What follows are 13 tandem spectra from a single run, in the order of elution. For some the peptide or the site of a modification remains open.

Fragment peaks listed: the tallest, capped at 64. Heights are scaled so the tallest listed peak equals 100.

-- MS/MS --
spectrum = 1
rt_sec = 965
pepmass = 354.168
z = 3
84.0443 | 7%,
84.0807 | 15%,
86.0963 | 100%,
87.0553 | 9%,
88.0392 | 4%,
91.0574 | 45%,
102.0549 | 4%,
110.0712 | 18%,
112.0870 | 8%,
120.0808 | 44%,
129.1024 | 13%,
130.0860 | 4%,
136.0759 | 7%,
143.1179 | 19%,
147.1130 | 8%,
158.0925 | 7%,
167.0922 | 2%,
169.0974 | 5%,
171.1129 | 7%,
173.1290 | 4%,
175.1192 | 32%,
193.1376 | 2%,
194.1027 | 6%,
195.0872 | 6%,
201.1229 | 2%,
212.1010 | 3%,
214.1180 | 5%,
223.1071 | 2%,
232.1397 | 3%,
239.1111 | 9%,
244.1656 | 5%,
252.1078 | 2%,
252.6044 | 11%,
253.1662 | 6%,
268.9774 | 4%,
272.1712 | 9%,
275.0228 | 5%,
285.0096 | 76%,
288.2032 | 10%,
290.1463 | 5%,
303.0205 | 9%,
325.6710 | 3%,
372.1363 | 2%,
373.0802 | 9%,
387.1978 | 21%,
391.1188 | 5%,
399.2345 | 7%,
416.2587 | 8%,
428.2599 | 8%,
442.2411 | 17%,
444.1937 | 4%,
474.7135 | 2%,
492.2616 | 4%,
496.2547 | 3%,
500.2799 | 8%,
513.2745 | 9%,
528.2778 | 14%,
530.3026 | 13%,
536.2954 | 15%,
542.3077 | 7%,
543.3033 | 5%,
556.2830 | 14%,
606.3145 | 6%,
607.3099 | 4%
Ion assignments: 175.1192 y_1 +R | 272.1712 y_2 +P | 387.1978 y_3 +D | 194.1027 y_3²⁺ | 158.0925 y_1-NH3 | 86.0963 L/I immonium | 88.0392 D immonium | 110.0712 H immonium | 112.0870 R-NH3 immonium | 120.0808 F immonium
Putative IDs:
- (ac)-M(ox)SHLFDPR, probability 35%

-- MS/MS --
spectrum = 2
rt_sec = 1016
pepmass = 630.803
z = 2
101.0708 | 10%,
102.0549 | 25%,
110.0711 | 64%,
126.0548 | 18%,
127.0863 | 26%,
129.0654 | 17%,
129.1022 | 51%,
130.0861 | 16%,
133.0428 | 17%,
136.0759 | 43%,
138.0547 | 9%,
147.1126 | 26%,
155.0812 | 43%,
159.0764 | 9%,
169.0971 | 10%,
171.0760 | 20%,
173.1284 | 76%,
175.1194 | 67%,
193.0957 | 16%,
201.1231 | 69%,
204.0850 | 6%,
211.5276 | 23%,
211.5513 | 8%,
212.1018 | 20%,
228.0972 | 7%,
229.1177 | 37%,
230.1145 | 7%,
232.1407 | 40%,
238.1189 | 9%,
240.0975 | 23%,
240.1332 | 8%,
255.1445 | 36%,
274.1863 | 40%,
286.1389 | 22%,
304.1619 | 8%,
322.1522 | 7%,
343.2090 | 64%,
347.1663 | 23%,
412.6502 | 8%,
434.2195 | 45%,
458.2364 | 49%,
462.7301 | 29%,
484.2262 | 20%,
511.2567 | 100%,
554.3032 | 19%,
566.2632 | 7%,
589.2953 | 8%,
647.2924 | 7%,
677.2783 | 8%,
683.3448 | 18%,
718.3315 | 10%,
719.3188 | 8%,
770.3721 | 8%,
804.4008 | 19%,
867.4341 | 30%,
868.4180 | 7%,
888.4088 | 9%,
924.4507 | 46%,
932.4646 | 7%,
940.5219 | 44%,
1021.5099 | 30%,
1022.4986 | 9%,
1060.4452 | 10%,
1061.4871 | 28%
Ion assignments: 175.1194 y_1 +R | 304.1619 y_2 +E | 554.3032 y_4 +HI | 683.3448 y_5 +E | 770.3721 y_6 +S | 867.4341 y_7 +P | 434.2195 y_7²⁺ | 924.4507 y_8 +G | 462.7301 y_8²⁺ | 1021.5099 y_9 +P | 511.2567 y_9²⁺ | 240.0975 b_2 +(pyro)-QQ | 212.1018 a_2 | 101.0708 Q immonium | 102.0549 E immonium | 110.0711 H immonium
Putative IDs:
- (pyro)-QQPGPSEHIER, probability 99%

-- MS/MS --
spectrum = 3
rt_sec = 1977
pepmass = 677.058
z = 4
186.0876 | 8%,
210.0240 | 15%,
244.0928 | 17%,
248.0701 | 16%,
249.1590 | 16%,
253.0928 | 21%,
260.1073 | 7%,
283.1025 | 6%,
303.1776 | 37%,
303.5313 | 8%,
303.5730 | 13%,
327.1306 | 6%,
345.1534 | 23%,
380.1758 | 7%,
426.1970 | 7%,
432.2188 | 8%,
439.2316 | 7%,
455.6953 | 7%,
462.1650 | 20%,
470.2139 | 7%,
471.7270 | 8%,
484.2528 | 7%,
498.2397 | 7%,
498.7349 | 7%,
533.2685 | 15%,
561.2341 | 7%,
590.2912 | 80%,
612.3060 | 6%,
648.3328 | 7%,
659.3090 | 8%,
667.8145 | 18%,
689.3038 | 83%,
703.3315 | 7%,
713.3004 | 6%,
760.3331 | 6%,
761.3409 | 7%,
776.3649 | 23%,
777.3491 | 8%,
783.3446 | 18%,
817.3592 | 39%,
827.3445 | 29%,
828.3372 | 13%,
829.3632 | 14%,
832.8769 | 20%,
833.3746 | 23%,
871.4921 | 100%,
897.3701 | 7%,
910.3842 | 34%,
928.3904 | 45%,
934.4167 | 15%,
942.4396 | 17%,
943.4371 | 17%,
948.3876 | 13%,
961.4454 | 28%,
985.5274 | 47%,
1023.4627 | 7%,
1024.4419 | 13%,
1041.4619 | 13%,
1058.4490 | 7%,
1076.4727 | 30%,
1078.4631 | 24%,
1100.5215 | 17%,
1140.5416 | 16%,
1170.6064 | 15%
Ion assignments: 303.1776 y_2 +QR | 432.2188 y_3 +E | 533.2685 y_4 +T | 590.2912 y_5 +G | 776.3649 y_6 +W | 961.4454 y_9 +GGA | 1076.4727 y_10 +D | 703.3315 y_13²⁺ +NSK | 783.3446 y_14²⁺ +C(cam) | 832.8769 y_15²⁺ +V | 470.2139 b_4 | 713.3004 b_7 +GDA | 827.3445 b_8 +N | 928.3904 b_9 +T | 1041.4619 b_10 +I | 1140.5416 b_11 +V | 380.1758 y_6-NH3²⁺ | 943.4371 y_9-H2O | 910.3842 b_9-H2O | 455.6953 b_9-H2O²⁺ | 1023.4627 b_10-H2O | 1024.4419 b_10-NH3 | 1078.4631 b_21-NH3²⁺ | 186.0876 int. NA | 244.0928 int. GDA | 260.1073 int. VC(cam) | 345.1534 int. WGT | 833.3746 y_15²⁺+i
Putative IDs:
- FNAHGDANTIVC(cam)NSKDGGAWGTEQR, probability 99%

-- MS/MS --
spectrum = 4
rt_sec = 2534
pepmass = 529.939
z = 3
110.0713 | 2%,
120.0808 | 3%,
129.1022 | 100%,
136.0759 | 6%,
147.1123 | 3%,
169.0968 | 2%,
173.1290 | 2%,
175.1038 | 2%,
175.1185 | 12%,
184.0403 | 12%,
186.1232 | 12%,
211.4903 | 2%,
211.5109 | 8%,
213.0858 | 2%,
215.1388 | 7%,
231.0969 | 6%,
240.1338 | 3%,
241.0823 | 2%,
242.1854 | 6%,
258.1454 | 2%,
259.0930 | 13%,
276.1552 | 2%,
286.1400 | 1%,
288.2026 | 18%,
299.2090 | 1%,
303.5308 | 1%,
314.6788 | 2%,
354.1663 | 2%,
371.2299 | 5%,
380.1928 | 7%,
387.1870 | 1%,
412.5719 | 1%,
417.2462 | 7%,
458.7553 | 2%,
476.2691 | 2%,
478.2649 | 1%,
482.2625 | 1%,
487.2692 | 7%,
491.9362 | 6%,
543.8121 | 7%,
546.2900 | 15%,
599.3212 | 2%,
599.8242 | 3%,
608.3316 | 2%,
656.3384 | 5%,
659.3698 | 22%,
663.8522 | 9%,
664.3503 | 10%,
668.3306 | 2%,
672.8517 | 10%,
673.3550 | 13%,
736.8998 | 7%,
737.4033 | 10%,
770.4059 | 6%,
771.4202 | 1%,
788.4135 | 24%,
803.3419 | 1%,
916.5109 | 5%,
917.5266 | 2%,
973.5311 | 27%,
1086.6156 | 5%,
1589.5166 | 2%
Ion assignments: none made
Putative IDs: no confident match
Some peaks fit a peptide that may have been co-isolated: LKEEIGKELEELR (3+), giving 175.1185 y_1 | 242.1854 b_2 | 288.2026 y_2 | 371.2299 b_3 | 417.2462 y_3 | 546.2900 y_4 | 659.3698 y_5 | 788.4135 y_6 | 916.5109 y_7 | 973.5311 y_8 | 1086.6156 y_9

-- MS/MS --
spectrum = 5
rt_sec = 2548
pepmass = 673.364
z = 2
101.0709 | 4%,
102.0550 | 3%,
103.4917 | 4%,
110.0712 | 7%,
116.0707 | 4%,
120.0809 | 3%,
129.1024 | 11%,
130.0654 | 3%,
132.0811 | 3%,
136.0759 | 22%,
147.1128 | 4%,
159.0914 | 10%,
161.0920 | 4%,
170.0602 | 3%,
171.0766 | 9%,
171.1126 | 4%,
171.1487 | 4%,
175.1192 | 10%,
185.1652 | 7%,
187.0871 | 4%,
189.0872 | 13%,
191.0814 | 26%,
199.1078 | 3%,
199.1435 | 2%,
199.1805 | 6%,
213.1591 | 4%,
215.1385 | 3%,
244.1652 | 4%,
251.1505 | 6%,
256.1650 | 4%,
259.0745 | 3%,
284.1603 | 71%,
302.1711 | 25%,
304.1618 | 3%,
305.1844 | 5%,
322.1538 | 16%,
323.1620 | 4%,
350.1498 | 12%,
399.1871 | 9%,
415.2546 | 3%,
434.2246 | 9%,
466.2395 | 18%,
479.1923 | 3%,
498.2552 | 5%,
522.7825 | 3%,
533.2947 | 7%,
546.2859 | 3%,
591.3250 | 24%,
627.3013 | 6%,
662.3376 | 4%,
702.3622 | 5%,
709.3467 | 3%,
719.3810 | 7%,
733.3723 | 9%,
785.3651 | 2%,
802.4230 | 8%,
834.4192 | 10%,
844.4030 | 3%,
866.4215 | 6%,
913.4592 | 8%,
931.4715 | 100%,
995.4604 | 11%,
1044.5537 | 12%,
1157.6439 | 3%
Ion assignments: 147.1128 y_1 +K | 305.1844 y_3 +GT | 434.2246 y_4 +E | 533.2947 y_5 +V | 662.3376 y_6 +E | 733.3723 y_7 +A | 834.4192 y_8 +T | 931.4715 y_9 +P | 466.2395 y_9²⁺ | 1044.5537 y_10 +L | 522.7825 y_10²⁺ | 1157.6439 y_11 +I | 189.0872 b_2 +ST | 302.1711 b_3 +I | 415.2546 b_4 +L | 129.1024 y_1-H2O | 323.1620 y_6-NH3²⁺ | 913.4592 y_9-H2O | 171.0766 b_2-H2O | 284.1603 b_3-H2O | 161.0920 a_2 | 171.1126 int. PT-CO | 199.1078 int. PT | 215.1385 int. TI | 399.1871 int. PTAE | 498.2552 int. PTAEV | 627.3013 int. PTAEVE | 102.0550 E immonium
Putative IDs:
- STILPTAEVEGTK, probability 99%
Likely co-fragmented peptide: YWEM(ox)QPATFR (2+), giving 175.1192 y_1 | 350.1498 b_2 | 479.1923 b_3 | 591.3250 y_5 | 719.3810 y_6 | 866.4215 y_7 | 995.4604 y_8

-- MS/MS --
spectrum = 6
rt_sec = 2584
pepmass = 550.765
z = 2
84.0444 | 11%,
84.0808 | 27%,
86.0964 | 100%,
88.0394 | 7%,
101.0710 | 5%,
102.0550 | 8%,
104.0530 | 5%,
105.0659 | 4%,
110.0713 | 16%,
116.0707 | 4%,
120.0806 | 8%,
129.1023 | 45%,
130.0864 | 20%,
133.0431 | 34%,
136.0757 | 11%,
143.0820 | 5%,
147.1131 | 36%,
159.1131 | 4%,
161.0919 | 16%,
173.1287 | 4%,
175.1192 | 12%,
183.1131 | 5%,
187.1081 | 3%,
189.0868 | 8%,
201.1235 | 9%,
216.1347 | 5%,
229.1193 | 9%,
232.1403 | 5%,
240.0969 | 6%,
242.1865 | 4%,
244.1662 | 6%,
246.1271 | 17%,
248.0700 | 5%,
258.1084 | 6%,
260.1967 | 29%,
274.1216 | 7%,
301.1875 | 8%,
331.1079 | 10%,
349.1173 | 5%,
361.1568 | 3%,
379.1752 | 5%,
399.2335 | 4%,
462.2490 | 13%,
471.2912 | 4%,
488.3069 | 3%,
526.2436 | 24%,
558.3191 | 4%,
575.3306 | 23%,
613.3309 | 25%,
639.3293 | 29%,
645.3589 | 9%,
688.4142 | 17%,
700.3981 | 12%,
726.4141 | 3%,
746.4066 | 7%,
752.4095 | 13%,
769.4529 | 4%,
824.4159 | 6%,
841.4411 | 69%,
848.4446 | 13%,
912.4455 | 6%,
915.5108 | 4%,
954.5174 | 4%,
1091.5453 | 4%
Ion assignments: 175.1192 y_1 +R | 232.1403 y_2 +G | 379.1752 y_3 +M(ox) | 526.2436 y_4 +F | 639.3293 y_5 +L | 752.4095 y_6 +L | 912.4455 y_7 +C(cam) | 189.0868 b_2 +TS | 349.1173 b_3 +C(cam) | 462.2490 y_4-CH4SO | 575.3306 y_5-CH4SO | 688.4142 y_6-CH4SO | 848.4446 y_7-CH4SO | 331.1079 b_3-H2O | 161.0919 a_2 | 361.1568 int. SC(cam)L | 86.0964 L/I immonium | 104.0530 M immonium | 120.0806 F immonium | 133.0431 C(cam) immonium
Putative IDs:
- TSC(cam)LLFM(ox)GR, probability 99%

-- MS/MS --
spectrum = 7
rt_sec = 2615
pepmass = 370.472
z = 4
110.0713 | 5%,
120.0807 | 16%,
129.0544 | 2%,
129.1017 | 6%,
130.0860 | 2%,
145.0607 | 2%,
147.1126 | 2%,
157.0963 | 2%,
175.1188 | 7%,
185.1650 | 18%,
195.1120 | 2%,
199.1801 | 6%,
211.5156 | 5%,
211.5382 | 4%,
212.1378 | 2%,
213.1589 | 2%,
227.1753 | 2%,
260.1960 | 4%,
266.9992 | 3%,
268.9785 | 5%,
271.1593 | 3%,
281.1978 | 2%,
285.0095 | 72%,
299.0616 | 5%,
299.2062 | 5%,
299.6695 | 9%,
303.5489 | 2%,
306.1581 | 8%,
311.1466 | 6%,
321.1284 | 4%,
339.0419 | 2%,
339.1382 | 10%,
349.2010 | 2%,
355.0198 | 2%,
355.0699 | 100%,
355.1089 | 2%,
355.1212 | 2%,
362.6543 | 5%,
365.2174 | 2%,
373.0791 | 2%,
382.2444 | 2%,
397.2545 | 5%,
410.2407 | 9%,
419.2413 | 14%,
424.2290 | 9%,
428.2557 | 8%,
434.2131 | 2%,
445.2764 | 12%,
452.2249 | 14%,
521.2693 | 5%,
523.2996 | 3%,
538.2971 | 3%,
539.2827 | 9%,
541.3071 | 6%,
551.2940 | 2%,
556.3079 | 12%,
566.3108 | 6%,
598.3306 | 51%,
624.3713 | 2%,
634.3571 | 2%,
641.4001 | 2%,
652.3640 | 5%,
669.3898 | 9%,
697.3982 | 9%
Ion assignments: 147.1126 y_1 +K | 260.1960 y_2 +L | 397.2545 y_3 +H | 541.3071 y_5 +GS | 271.1593 y_5²⁺ | 598.3306 y_6 +G | 299.6695 y_6²⁺ | 697.3982 y_7 +V | 349.2010 y_7²⁺ | 299.2062 b_3 +KGL | 428.2557 b_4 +E | 556.3079 b_5 +Q | 669.3898 b_6 +L | 129.1017 y_1-H2O | 130.0860 y_1-NH3 | 523.2996 y_5-H2O | 281.1978 b_3-H2O | 410.2407 b_4-H2O | 538.2971 b_5-H2O | 539.2827 b_5-NH3 | 652.3640 b_6-NH3 | 641.4001 a_6 | 339.1382 int. GGSH | 110.0713 H immonium
Putative IDs:
- KGLEQLLVGGSHLK, probability 99%

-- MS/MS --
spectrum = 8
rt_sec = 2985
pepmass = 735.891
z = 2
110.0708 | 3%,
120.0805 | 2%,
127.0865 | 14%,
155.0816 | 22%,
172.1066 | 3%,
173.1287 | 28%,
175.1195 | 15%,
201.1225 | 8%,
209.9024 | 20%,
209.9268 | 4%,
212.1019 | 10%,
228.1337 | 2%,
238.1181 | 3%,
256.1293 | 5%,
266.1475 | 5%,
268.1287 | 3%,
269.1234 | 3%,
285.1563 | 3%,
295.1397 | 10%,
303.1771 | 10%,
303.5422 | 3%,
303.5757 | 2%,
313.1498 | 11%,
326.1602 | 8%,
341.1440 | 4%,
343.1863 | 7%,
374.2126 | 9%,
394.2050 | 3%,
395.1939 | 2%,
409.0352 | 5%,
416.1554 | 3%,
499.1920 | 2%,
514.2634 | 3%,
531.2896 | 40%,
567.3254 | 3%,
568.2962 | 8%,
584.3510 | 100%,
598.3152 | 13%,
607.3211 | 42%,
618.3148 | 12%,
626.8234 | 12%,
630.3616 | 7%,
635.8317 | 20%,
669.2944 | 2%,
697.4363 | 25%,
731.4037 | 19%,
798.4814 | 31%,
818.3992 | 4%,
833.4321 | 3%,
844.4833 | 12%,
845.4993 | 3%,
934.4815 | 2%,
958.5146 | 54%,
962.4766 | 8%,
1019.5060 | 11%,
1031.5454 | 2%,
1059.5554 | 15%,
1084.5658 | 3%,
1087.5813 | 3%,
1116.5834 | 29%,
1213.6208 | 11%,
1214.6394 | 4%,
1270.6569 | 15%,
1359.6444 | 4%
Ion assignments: 175.1195 y_1 +R | 303.1771 y_2 +Q | 374.2126 y_3 +A | 584.3510 y_5 +PL | 697.4363 y_6 +L | 798.4814 y_7 +T | 958.5146 y_8 +C(cam) | 1059.5554 y_9 +T | 1116.5834 y_10 +G | 607.3211 y_11²⁺ +P | 1270.6569 y_12 +G | 635.8317 y_12²⁺ | 201.1225 b_2 +SL | 567.3254 y_5-NH3 | 598.3152 y_11-H2O²⁺ | 626.8234 y_12-H2O²⁺ | 394.2050 b_5-H2O | 173.1287 a_2 | 127.0865 int. GP-CO | 155.0816 int. GP | 212.1019 int. GPG | 238.1181 int. PGT-H2O | 256.1293 int. PGT | 313.1498 int. GPGT
Putative IDs:
- SLGPGTC(cam)TLPLAQR, probability 99%

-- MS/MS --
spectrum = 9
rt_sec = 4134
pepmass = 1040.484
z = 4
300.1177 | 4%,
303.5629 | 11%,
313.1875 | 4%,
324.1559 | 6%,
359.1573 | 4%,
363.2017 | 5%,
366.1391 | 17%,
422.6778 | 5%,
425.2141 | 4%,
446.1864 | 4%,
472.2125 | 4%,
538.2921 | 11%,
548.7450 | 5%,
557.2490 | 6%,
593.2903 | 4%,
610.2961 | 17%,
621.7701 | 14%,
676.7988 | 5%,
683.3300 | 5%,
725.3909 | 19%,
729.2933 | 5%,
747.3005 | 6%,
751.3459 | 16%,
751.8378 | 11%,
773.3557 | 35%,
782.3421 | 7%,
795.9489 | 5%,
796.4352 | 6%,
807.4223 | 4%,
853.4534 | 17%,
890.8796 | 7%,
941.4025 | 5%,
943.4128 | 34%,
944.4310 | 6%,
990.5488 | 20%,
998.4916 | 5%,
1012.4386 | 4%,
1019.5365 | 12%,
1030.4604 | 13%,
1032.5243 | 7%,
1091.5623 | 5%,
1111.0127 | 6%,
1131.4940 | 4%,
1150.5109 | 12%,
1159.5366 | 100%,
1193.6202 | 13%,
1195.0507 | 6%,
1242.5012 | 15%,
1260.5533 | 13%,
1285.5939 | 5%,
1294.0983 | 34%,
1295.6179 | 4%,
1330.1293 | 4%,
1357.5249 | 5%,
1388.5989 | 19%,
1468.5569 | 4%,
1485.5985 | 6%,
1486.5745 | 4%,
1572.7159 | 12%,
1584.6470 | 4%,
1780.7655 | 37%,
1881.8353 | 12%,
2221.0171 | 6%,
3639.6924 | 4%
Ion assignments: 425.2141 y_3 +SYR | 610.2961 y_5 +GQ | 782.3421 y_7 +GD | 1242.5012 y_10 +C(cam)YH | 1357.5249 y_11 +D | 1485.5985 y_12 +Q | 1584.6470 y_13 +V | 1780.7655 y_15 +PV | 890.8796 y_15²⁺ | 1881.8353 y_16 +T | 941.4025 y_16²⁺ | 2221.0171 y_19 +PEL | 1111.0127 y_19²⁺ | 1159.5366 y_20²⁺ +P | 773.3557 y_20³⁺ | 1195.0507 y_21²⁺ +A | 1294.0983 y_23²⁺ +PT | 747.3005 b_7 | 943.4128 b_9 +PV | 1030.4604 b_10 +S | 1131.4940 b_11 +T | 1260.5533 b_12 +E | 1388.5989 b_13 +Q | 1572.7159 b_15 +LA | 1468.5569 y_12-NH3 | 1150.5109 y_20-H2O²⁺ | 1285.5939 y_23-NH3²⁺ | 729.2933 b_7-H2O | 1012.4386 b_10-H2O | 313.1875 int. QLA | 324.1559 int. PPE | 359.1573 int. TEQ | 446.1864 int. STEQ | 593.2903 int. PTAPPE
Putative IDs:
- IPSC(cam)DSSPVSTEQLAPTAPPELTPVVQDC(cam)YHGDGQSYR, probability 95%

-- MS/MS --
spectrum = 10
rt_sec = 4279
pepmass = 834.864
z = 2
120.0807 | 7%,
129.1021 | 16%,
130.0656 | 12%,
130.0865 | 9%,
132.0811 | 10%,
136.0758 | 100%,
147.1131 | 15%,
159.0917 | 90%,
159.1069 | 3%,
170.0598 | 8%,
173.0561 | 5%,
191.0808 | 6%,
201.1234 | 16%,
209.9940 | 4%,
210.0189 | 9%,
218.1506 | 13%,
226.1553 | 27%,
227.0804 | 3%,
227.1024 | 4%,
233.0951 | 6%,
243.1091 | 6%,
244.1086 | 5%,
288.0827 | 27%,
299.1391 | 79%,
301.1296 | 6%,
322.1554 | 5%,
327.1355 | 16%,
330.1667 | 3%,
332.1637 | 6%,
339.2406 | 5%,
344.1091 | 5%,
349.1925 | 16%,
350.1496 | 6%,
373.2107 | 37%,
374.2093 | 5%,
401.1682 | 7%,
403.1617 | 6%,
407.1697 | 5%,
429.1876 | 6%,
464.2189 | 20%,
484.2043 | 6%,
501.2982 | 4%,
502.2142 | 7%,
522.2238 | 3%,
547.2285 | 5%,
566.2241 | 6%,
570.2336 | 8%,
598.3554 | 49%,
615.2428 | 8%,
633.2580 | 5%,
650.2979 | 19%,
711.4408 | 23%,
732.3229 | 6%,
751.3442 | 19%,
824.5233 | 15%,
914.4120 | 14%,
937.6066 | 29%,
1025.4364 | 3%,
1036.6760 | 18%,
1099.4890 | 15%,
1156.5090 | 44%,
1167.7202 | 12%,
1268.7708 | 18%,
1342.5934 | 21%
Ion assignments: 147.1131 y_1 +K | 218.1506 y_2 +A | 349.1925 y_3 +M | 464.2189 y_4 +D | 650.2979 y_5 +W | 751.3442 y_6 +T | 914.4120 y_7 +Y | 1099.4890 y_9 +GQ | 1156.5090 y_10 +G | 1342.5934 y_11 +W | 327.1355 b_2 +YY | 570.2336 b_4 +WG | 129.1021 y_1-H2O | 130.0865 y_1-NH3 | 201.1234 y_2-NH3 | 332.1637 y_3-NH3 | 1025.4364 y_8-NH3 | 299.1391 a_2 | 243.1091 int. GGQ | 244.1086 int. WG | 301.1296 int. WGG | 322.1554 int. YW-CO | 350.1496 int. YW | 403.1617 int. TWD | 407.1697 int. YWG | 429.1876 int. WGGQ | 566.2241 int. YTWD | 136.0758 Y immonium | 159.0917 W immonium
Putative IDs:
- YYWGGQYTWDMAK, probability 99%
Likely co-fragmented peptide: GDDITMVLILPKPEK (2+), giving 173.0561 b_2 | 288.0827 b_3 | 373.2107 y_3 | 401.1682 b_4 | 502.2142 b_5 | 598.3554 y_5 | 633.2580 b_6 | 711.4408 y_6 | 732.3229 b_7 | 824.5233 y_7 | 937.6066 y_8 | 1036.6760 y_9 | 1167.7202 y_10 | 1268.7708 y_11

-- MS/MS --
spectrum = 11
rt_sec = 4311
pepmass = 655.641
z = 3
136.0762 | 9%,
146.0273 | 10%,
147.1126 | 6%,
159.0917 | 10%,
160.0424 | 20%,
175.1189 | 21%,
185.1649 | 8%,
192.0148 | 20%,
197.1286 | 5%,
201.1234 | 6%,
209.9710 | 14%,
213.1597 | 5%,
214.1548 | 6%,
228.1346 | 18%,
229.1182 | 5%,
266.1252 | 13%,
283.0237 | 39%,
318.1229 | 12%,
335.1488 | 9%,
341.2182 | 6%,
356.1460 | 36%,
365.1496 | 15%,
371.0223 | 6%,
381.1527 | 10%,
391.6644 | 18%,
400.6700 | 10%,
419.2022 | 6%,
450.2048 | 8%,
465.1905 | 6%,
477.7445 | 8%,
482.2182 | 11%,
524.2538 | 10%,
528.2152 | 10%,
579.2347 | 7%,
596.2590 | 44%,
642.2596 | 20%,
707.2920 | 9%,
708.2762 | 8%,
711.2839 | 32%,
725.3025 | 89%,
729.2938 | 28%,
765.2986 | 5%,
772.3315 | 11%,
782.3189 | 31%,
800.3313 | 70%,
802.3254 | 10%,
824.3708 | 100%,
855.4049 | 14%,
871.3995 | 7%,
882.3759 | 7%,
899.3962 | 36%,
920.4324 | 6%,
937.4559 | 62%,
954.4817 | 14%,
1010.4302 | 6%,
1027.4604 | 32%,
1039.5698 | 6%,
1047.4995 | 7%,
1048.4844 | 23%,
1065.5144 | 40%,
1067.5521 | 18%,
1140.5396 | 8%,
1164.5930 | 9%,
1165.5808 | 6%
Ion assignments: none made
Putative IDs: not identified

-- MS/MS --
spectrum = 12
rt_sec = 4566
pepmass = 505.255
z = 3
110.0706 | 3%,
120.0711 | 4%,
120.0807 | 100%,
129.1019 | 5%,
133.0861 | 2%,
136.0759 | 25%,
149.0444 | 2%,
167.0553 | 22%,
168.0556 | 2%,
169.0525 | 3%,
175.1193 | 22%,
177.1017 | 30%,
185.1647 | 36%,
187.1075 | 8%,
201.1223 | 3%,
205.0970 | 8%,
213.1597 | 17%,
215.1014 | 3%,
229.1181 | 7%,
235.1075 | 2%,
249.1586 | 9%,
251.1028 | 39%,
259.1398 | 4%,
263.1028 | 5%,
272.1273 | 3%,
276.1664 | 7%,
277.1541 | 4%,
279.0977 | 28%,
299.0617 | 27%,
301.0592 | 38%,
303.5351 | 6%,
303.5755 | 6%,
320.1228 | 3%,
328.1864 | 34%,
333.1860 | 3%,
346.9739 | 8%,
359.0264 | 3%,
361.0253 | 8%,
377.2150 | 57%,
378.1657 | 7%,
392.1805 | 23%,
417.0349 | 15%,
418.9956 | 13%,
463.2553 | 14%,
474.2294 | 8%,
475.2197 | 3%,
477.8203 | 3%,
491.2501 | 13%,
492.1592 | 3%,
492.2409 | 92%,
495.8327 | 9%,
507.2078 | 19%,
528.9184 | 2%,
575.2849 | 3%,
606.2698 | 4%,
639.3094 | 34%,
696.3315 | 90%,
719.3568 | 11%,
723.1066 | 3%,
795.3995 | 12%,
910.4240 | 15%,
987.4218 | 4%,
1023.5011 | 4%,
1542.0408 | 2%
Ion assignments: 175.1193 y_1 +R | 276.1664 y_2 +T | 377.2150 y_3 +T | 492.2409 y_4 +D | 639.3094 y_5 +F | 696.3315 y_6 +G | 795.3995 y_7 +V | 910.4240 y_8 +D | 1023.5011 y_9 +L | 213.1597 b_2 +LV | 328.1864 b_3 +D | 491.2501 b_4 +Y | 719.3568 b_6 +LD | 259.1398 y_2-NH3 | 474.2294 y_4-H2O | 475.2197 y_4-NH3 | 185.1647 a_2 | 463.2553 a_4 | 177.1017 int. GF-CO | 187.1075 int. VD-CO | 201.1223 int. LD-CO | 205.0970 int. GF | 215.1014 int. VD | 229.1181 int. LD | 235.1075 int. FD-CO | 249.1586 int. YL-CO | 251.1028 int. DY-CO | 263.1028 int. FD | 277.1541 int. YL | 279.0977 int. DY | 320.1228 int. GFD | 378.1657 int. VDY | 392.1805 int. DYL | 507.2078 int. DYLD | 120.0807 F immonium | 136.0759 Y immonium
Putative IDs:
- LVDYLDVGFDTTR, probability 99%

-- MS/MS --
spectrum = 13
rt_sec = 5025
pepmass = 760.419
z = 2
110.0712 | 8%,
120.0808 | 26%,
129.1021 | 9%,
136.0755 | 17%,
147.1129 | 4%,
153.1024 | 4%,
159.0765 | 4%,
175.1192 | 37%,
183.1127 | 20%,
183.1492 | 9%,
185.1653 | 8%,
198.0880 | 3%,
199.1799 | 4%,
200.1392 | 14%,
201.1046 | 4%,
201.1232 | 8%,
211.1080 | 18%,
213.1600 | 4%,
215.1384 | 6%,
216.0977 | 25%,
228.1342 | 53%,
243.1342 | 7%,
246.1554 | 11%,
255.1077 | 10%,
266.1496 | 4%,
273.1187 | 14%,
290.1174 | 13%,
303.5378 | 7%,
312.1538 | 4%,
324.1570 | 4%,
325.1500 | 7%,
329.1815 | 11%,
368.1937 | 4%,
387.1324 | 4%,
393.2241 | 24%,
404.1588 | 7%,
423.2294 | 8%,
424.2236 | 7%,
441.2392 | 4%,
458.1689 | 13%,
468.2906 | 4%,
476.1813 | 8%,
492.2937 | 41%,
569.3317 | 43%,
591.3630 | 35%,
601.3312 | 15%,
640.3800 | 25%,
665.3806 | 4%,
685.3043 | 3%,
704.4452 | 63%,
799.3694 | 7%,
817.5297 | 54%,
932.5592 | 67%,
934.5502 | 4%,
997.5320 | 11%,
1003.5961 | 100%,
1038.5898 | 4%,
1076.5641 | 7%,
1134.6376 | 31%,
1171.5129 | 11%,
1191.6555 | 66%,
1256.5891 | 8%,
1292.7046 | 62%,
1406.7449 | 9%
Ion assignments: 175.1192 y_1 +R | 246.1554 y_2 +A | 393.2241 y_3 +F | 492.2937 y_4 +V | 591.3630 y_5 +V | 704.4452 y_6 +L | 817.5297 y_7 +I | 932.5592 y_8 +D | 1003.5961 y_9 +A | 1134.6376 y_10 +M | 1191.6555 y_11 +G | 1292.7046 y_12 +T | 1406.7449 y_13 +N | 228.1342 b_2 +IN | 329.1815 b_3 +T | 211.1080 b_2-NH3 | 312.1538 b_3-NH3 | 368.1937 b_4-H2O | 685.3043 b_7-H2O | 799.3694 b_8-NH3 | 200.1392 a_2 | 159.0765 int. TG | 185.1653 int. LV-CO | 198.0880 int. NT-H2O | 213.1600 int. LV | 216.0977 int. NT | 255.1077 int. NTG-H2O | 273.1187 int. NTG | 290.1174 int. TGM | 404.1588 int. NTGM | 120.0808 F immonium
Putative IDs:
- INTGMADILVVFAR, probability 99%

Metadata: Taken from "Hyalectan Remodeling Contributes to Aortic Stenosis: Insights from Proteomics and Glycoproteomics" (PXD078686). This sample is of Homo sapiens origin. Conditions of this sample: material: aortic valve leaflet; extract: 4 M guanidine hydrochloride extract (core matrisome), deglycosylated. The proteins underwent trypsin digestion. Recorded with HCD fragmentation (instrument: Q Exactive HF).